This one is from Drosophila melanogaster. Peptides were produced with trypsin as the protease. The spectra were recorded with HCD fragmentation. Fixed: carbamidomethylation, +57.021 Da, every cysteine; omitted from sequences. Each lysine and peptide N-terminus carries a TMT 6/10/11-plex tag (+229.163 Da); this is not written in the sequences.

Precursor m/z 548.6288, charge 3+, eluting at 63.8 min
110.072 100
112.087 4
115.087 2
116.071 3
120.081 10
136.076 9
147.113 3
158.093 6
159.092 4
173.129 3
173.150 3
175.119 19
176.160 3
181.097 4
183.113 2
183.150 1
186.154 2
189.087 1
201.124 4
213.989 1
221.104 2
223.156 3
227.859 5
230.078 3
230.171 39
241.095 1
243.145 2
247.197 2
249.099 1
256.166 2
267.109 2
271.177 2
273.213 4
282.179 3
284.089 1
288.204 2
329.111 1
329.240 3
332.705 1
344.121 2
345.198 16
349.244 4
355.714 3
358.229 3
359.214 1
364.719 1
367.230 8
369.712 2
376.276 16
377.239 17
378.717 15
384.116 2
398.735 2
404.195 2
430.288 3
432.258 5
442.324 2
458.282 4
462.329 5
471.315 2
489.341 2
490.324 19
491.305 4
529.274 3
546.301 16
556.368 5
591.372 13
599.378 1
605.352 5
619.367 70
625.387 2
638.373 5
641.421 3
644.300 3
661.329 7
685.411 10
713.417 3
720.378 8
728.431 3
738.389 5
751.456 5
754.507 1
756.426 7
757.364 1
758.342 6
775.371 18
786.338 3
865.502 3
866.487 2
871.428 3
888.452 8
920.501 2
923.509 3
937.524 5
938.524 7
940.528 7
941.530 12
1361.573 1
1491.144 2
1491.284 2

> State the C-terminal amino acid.
That is arginine (R).

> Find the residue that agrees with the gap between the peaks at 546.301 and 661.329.
The distance between the peaks is 115.028, which fits the residue mass of aspartate (D), 115.027.

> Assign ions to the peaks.
- y(1), 175.12
- y(2), 288.20
- y(4), 432.26
- y(5), 546.30
- y(6), 661.33
- y(7), 775.37
- y(8), 888.45
- b(1), 377.24
- b(2), 490.32
- b(3), 619.37
- b(4), 756.43
- b(4)++, 378.72
- y(1)-NH3, 158.09
- y(2)-NH3, 271.18
- y(5)-NH3, 529.27
- y(6)-NH3, 644.30
- y(7)-H2O, 757.36
- y(7)-NH3, 758.34
- y(8)-NH3, 871.43
- b(4)-H2O++, 369.71
- a(1), 349.24
- a(2), 462.33
- a(3), 591.37
- a(4), 728.43
- internal SL-CO, 173.13
- internal SL-H2O, 183.11
- internal SL, 201.12
- internal ND, 230.08
- internal EH-H2O, 249.10
- internal EH, 267.11
- internal NDN, 344.12
- immonium H, 110.07
- immonium R-NH3, 112.09
- immonium F, 120.08
- tag ion, 230.17

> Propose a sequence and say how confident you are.
FLEHLNDNGSLR (confidence 0.99)

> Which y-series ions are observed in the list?
y1, y2, y4, y5, y6, y7 and y8.